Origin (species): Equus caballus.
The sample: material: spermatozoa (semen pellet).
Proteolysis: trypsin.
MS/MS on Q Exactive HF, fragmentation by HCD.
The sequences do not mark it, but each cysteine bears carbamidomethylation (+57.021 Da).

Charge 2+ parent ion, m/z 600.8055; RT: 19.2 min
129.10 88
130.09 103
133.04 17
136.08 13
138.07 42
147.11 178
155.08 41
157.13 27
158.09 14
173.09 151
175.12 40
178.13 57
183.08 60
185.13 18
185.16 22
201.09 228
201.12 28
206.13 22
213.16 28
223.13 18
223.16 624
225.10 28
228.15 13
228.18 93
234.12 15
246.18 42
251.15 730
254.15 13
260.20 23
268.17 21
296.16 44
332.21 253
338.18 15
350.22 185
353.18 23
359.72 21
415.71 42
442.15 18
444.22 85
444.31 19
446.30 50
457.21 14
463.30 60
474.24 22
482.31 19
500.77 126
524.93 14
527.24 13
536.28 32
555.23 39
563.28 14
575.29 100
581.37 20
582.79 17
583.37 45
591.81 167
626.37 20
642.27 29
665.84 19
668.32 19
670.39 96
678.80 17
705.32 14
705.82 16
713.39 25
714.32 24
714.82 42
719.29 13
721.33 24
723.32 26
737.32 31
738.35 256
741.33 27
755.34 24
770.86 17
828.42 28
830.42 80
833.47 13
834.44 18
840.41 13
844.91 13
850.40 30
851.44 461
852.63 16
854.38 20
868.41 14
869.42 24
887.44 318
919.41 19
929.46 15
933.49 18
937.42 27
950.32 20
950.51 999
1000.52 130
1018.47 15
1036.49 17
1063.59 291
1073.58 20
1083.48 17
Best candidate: EALGCSHLSVK
Assignment confidence: 99%
Formula: C50H85N15O17S | Monoisotopic mass: 1199.5969 Da | Mass error: -0.3 ppm | Intensity explained: 29% | Bond coverage: 9 of 10 | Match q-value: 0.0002 | Order taken from the database: S6-H7
Peak annotations:
* 129.10 = y1-H2O
* 130.09 = y1-NH3
* 133.04 = imm C(cam)
* 147.11 = y1
* 173.09 = a2
* 183.08 = b2-H2O
* 201.09 = b2
* 246.18 = y2
* 296.16 = b3-H2O
* 338.18 = internal-SHL
* 353.18 = b4-H2O
* 415.71 = y7++
* 442.15 = internal-GCSH
* 444.22 = y8++
* 446.30 = y4
* 500.77 = y9++
* 536.28 = y10++
* 591.81 = parent-H2O++
* 670.39 = y6
* 830.42 = y7
* 850.40 = b8-H2O
* 868.41 = b8
* 869.42 = y8-H2O
* 887.44 = y8
* 937.42 = b9-H2O
* 1000.52 = y9
* 1036.49 = b10-H2O
Probable second peptide in the scan: HLVIYTNQGR, charge 2, m/z 600.83; its peaks: y1 175.12, b2 251.15, b3 350.22, b4 463.30, y4 474.24, y5 575.29, b5 626.37, y6 738.35, y7 851.44, y8 950.51, y9 1063.59